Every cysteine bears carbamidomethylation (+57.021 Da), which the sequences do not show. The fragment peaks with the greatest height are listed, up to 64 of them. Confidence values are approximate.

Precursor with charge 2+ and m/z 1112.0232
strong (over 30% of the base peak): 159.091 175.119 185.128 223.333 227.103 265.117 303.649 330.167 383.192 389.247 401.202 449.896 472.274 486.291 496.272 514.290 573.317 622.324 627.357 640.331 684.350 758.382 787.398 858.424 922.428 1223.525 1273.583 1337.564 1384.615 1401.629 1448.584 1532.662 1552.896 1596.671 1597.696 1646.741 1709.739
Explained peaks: 159.091 immonium W | 175.119 y1 | 185.128 b2 | 383.192 b4-H2O | 389.247 y3 | 401.202 b4 | 486.291 a5 | 496.272 b5-H2O | 514.290 b5 | 858.424 y8-CH4SO | 922.428 y8 | 1223.525 y10 | 1273.583 y11-CH4SO | 1337.564 y11 | 1401.629 y12-CH4SO | 1448.584 y12-NH3 | 1596.671 y13 | 1709.739 y14
Rank 1: LASEILMQNWDAAM[Oxidation]EDLTR
Assignment confidence: secure
Mods: oxidation on M14; Formula: C94H151N25O33S2; Error: -1.3 ppm; Bonds covered: 9 of 18; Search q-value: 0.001; Organism: Homo sapiens

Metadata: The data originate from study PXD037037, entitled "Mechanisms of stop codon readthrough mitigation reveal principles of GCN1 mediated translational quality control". Organisms in this study: Caenorhabditis elegans and Homo sapiens. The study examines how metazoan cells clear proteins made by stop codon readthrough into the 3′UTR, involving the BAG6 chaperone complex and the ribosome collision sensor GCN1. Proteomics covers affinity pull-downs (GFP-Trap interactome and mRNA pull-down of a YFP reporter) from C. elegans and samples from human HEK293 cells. Proteins were cut into peptides with trypsin. The instrument was Q Exactive HF, and the fragmentation method was HCD.